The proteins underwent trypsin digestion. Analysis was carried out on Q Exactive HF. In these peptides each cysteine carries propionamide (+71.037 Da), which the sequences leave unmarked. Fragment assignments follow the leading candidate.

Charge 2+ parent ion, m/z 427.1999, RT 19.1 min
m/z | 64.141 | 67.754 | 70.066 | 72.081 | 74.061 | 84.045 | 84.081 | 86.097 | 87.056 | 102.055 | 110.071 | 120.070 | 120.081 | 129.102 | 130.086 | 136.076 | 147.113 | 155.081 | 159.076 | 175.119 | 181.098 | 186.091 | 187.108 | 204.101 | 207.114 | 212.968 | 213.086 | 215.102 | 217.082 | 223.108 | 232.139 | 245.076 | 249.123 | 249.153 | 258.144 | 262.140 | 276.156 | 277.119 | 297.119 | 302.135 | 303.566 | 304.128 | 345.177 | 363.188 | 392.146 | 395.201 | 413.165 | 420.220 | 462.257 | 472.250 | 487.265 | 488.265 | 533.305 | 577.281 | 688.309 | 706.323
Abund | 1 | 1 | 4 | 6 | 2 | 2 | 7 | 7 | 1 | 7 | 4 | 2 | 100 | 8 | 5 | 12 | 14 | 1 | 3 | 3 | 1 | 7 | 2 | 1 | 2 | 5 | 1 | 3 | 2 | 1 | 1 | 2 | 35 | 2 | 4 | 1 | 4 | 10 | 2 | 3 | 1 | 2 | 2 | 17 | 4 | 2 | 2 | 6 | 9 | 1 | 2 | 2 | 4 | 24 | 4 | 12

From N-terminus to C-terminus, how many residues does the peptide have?
The peptide is 7 residues long.

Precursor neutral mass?
Using (m/z − 1.00728) × 2, the mass is 852.385 Da.

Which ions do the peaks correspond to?
147.113 y(1), 276.156 y(2), 363.188 y(3), 462.257 y(4), 577.281 y(5), 706.323 y(6), 277.119 b(2), 392.146 b(3), 129.102 y(1)-H2O, 130.086 y(1)-NH3, 258.144 y(2)-H2O, 345.177 y(3)-H2O, 688.309 y(6)-H2O, 249.123 a(2), 187.108 int. VS, 215.102 int. DV, 217.082 int. SE, 245.076 int. ED, 302.135 int. DVS, 72.081 immonium V, 84.045 immonium E-H2O, 84.081 immonium K-NH3, 102.055 immonium E, 120.081 immonium F

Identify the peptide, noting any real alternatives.
1. FEDVSEK [high]

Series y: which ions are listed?
y1, y2, y3, y4, y5 and y6.

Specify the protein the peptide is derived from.
Glutathione synthetase (GSS, Q5EAC2), residues 239 to 245.

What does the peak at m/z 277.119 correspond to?
The ion at m/z 277.119 is b(2), corresponding to the first 2 residues (FE), charge 1+.